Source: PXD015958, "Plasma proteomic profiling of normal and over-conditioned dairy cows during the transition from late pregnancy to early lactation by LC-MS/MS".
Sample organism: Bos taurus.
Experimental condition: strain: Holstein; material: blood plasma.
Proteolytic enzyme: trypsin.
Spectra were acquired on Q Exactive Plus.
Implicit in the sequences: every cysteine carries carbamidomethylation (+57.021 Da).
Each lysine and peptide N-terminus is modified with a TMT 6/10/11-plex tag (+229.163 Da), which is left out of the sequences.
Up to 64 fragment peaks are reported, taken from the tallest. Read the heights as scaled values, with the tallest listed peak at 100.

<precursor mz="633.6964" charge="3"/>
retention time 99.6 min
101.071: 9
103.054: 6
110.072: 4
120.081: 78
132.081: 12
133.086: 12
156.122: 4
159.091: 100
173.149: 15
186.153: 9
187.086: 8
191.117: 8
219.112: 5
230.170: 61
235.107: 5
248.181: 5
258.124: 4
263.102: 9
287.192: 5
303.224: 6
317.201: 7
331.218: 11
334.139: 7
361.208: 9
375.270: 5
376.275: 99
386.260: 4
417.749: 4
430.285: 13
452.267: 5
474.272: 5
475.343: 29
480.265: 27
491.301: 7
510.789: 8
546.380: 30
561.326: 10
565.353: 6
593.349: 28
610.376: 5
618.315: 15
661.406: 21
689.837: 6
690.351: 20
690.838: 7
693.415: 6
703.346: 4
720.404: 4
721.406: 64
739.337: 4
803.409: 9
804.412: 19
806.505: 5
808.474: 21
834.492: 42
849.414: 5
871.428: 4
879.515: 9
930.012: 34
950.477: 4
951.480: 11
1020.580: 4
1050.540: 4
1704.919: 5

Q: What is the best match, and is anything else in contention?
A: SYIQLWAFDAVK (confidence 99%)

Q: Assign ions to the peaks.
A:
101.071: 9 immonium Q
103.054: 6 n/a
110.072: 4 n/a
120.081: 78 immonium F
132.081: 12 n/a
133.086: 12 n/a
156.122: 4 n/a
159.091: 100 immonium W
173.149: 15 n/a
186.153: 9 n/a
187.086: 8 n/a
191.117: 8 AF-CO internal
219.112: 5 AF internal
230.170: 61 intact tag
235.107: 5 FD-CO internal
248.181: 5 n/a
258.124: 4 WA internal
263.102: 9 FD internal
287.192: 5 n/a
303.224: 6 n/a
317.201: 7 b1
331.218: 11 n/a
334.139: 7 AFD internal
361.208: 9 n/a
375.270: 5 n/a
376.275: 99 y1
386.260: 4 n/a
417.749: 4 n/a
430.285: 13 n/a
452.267: 5 a2
474.272: 5 n/a
475.343: 29 y2
480.265: 27 b2
491.301: 7 n/a
510.789: 8 n/a
546.380: 30 y3
561.326: 10 n/a
565.353: 6 a3
593.349: 28 b3
610.376: 5 n/a
618.315: 15 n/a
661.406: 21 y4
689.837: 6 n/a
690.351: 20 n/a
690.838: 7 n/a
693.415: 6 a4
703.346: 4 n/a
720.404: 4 n/a
721.406: 64 b4
739.337: 4 n/a
803.409: 9 n/a
804.412: 19 n/a
806.505: 5 n/a
808.474: 21 y5
834.492: 42 b5
849.414: 5 n/a
871.428: 4 n/a
879.515: 9 y6
930.012: 34 n/a
950.477: 4 n/a
951.480: 11 n/a
1020.580: 4 n/a
1050.540: 4 n/a
1704.919: 5 n/a

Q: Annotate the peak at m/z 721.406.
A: Ion: b4. m/z: 721.406. Corresponds to the first 4 residues (SYIQ), charge 1+.

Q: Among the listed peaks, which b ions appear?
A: b1, b2, b3, b4 and b5.